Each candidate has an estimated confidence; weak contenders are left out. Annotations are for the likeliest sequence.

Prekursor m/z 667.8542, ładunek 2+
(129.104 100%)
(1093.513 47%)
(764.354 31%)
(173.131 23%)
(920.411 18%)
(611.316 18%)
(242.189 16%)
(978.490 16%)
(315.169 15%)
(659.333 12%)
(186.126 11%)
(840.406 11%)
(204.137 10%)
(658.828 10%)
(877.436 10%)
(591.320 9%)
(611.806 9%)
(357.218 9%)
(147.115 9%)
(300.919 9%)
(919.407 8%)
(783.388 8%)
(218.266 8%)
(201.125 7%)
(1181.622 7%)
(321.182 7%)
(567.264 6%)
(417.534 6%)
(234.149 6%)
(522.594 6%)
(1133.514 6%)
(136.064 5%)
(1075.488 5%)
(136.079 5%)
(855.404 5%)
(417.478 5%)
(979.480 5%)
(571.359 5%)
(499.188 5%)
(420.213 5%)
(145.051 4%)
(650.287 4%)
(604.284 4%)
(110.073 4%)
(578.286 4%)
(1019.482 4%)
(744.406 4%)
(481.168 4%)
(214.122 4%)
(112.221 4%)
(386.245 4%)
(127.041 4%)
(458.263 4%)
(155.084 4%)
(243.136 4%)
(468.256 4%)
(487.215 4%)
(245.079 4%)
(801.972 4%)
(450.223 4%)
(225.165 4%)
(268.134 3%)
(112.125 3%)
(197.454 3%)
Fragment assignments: [(147.12, "y1"), (234.15, "y2"), (321.18, "y3"), (450.22, "y4"), (578.29, "y5"), (764.35, "y7"), (877.44, "y8"), (978.49, "y9"), (1093.51, "y10"), (611.32, "y11++"), (242.19, "b2"), (357.22, "b3"), (458.26, "b4"), (571.36, "b5"), (129.10, "y1-H2O"), (225.17, "b2-NH3"), (659.33, "precursor-NH3++")]
Leading candidate: LKDTLGEQESSK (99%)
Monoisotopic mass: 1333.6725 Da
Precursor error: +16.0 ppm
Explained intensity: 49%
Cleavages seen: 10 of 11
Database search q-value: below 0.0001
Stretches of unproven order: G6-E7

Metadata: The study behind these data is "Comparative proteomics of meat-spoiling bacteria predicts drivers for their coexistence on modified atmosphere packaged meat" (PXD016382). Sample details: material: bacterial cells; medium: meat simulation medium; time: exponential growth phase. The protein sample was treated with trypsin for digestion. Acquired on Q Exactive HF-X with HCD.